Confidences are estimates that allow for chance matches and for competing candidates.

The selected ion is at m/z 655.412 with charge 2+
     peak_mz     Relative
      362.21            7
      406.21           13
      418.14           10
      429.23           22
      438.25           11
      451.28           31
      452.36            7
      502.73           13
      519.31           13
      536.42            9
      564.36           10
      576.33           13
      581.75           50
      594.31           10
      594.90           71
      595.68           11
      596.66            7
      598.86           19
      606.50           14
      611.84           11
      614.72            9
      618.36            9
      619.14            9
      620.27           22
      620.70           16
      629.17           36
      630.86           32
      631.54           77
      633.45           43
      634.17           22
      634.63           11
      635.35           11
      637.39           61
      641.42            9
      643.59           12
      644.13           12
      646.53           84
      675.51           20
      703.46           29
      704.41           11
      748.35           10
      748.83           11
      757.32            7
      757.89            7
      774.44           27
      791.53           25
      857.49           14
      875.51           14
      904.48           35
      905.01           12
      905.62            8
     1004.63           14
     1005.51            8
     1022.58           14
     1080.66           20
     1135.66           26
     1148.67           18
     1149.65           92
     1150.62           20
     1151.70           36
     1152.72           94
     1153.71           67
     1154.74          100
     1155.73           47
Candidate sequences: {"(+304.21)-TLGVVTFLR": "99%"}
Mods: a TMTpro tag on the N-terminus; Elemental formula: C55[13C]7H105N13[15N]2O15; Monoisotopic mass: 1308.8090 Da; Explained intensity: 22%
Annotated peaks:
- 536.42: y4
- 791.53: y7
- 904.48: y8
- 406.21: b1
- 519.31: b2
- 576.33: b3
- 675.51: b4
- 774.44: b5
- 875.51: b6
- 1022.58: b7
- 1135.66: b8
- 418.14: y3-NH3
- 618.36: y5-NH3
- 757.32: b5-NH3
- 857.49: b6-H2O
- 1004.63: b7-H2O
- 646.53: precursor-H2O(2+)
- 1005.51: b7-H2O+i

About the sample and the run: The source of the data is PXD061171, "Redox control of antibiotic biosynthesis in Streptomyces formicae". Taxonomy: Streptomyces formicae. The sample: material: whole-cell biomass; medium: SFM agar; time: 5 days growth. The digesting enzyme was trypsin. Fragmentation was carried out by CID, with Orbitrap Eclipse as the instrument. The fragment scans are low resolution (about ±0.5 m/z).